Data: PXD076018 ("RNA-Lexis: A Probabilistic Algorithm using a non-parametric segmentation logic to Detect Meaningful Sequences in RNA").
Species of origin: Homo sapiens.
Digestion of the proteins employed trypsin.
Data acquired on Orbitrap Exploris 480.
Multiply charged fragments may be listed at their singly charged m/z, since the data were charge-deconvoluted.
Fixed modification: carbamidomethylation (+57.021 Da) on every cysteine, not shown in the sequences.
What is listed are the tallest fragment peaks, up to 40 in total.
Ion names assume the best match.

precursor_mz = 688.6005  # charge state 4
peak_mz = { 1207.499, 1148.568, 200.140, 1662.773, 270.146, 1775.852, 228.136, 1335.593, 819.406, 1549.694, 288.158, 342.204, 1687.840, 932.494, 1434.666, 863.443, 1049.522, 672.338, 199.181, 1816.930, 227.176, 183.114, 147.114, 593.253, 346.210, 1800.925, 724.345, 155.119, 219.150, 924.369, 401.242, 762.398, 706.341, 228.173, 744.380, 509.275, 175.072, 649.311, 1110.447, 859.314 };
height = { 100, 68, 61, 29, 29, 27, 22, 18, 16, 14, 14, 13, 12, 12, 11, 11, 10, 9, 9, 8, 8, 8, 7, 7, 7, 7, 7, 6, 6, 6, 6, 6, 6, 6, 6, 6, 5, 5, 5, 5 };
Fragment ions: y1 147.114, y7 762.398, y15 1687.840, y16 1800.925, b6 724.345, b5-18 593.253, b6-18 706.341
Likeliest peptide: [Acetyl]-AHCVTLVQLSISCDHLIDKDIGSK [60%]; something else [40%]